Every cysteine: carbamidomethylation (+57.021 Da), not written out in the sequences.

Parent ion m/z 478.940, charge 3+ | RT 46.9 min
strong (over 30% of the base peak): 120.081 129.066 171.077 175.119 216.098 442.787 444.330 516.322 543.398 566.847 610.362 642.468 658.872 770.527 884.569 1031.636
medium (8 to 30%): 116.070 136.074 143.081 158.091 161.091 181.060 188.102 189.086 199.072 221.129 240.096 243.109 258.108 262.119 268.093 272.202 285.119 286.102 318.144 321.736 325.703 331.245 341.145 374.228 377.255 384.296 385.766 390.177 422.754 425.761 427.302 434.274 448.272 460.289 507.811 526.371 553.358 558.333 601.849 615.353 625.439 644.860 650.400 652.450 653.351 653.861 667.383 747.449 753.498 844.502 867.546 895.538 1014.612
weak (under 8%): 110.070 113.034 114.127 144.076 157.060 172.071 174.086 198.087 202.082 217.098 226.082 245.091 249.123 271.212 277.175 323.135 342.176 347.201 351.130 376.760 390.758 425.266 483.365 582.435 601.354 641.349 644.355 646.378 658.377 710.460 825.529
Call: TNSTFNQVVLK[+28.0313]R
Estimated confidence: 90%
Also possible: -
PTMs: dimethylation on K11
Chemical formula: C63H107N19O19
Calculated mass: 1433.7991 Da
Bond coverage: 11 of 11
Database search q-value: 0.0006
Protein's organism: Mus musculus
Precursor neutral mass: 1433.798 Da
Order taken from the database: none
Matched peaks: y8^2 at 516.322, y1 at 175.119, immonium F at 120.081, y4 at 543.398, y7 at 884.569, y5 at 642.468, y10^2 at 610.362, y7^2 at 442.787, y6 at 770.527, y3 at 444.330, y9^2 at 566.847, b2 at 216.098, y8 at 1031.636, ST-H2O internal at 171.077, y11-NH3^2 at 658.872, y7-NH3 at 867.546, b2-NH3 at 199.072, y6-NH3 at 753.498, y2 at 331.245, TF-CO internal at 221.129, y4-NH3 at 526.371, y7-NH3^2 at 434.274, y10-NH3^2 at 601.849, FN internal at 262.119, y6^2 at 385.766, y6-NH3^2 at 377.255, NQ internal at 243.109, y8-NH3^2 at 507.811, y5-NH3 at 625.439, y5^2 at 321.736, y8-NH3 at 1014.612, ST-CO internal at 161.091, b3-NH3 at 286.102, y3-NH3 at 427.302, FNQ internal at 390.177, y11^2 at 667.383, b3-H2O at 285.119, y9-NH3^2 at 558.333, y1-NH3 at 158.091, ST internal at 189.086, a2 at 188.102, y4^2 at 272.202, b2-H2O at 198.087, TF internal at 249.123, y10-H2O^2 at 601.354, y11-H2O^2 at 658.377, NS internal at 202.082, NQV internal at 342.176, NS-CO internal at 174.086

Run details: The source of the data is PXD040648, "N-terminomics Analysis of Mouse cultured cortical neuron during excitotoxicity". Organism: Mus musculus. Sample details: strain: C57BL/6; material: primary cortical neurons (embryonic, 7 days in vitro); medium: neurobasal medium with B27; extract: N-terminal peptide enrichment (TAILS); fraction: fraction 2. The digesting enzyme was trypsin. The instrument in this experiment was LTQ Orbitrap; ions were fragmented by HCD.